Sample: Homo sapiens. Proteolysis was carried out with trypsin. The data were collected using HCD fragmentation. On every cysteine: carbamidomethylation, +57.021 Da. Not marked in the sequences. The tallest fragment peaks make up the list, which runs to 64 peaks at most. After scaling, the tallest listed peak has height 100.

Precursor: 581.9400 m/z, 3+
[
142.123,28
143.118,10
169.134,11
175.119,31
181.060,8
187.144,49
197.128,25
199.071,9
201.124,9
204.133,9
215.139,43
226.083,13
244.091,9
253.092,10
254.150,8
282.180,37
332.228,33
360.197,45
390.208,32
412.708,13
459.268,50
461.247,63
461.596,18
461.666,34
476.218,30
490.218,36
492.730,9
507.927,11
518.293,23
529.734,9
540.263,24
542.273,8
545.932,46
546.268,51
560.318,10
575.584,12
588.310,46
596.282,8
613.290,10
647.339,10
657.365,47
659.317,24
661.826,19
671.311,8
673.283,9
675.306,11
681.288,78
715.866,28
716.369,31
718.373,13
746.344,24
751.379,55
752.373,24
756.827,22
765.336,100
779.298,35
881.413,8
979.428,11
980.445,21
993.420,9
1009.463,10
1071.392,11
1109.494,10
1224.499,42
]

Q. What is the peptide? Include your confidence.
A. ITPAHDQ[Deamidated]NDYEVGQR
Confidence: fairly high, 85%

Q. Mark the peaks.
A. 175.119 y1, 187.144 a2, 197.128 b2-H2O, 215.139 b2, 244.091 int Q[Deamidated]N, 253.092 int HD, 360.197 y3, 459.268 y4, 588.310 y5, 681.288 y11(2+), 746.344 b7-H2O, 751.379 y6, 756.827 y13-NH3(2+), 765.336 y13(2+), 980.445 y8, 993.420 b9, 1109.494 y9, 1224.499 y10

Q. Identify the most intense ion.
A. Peak m/z 765.336 -> y13(2+): the last 13 residues (PAHDQNDYEVGQR), charge 2+.

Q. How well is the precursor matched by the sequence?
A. m/z calculated: 581.9359. Resulting error: +7.0 ppm.

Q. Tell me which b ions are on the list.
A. b2 and b9.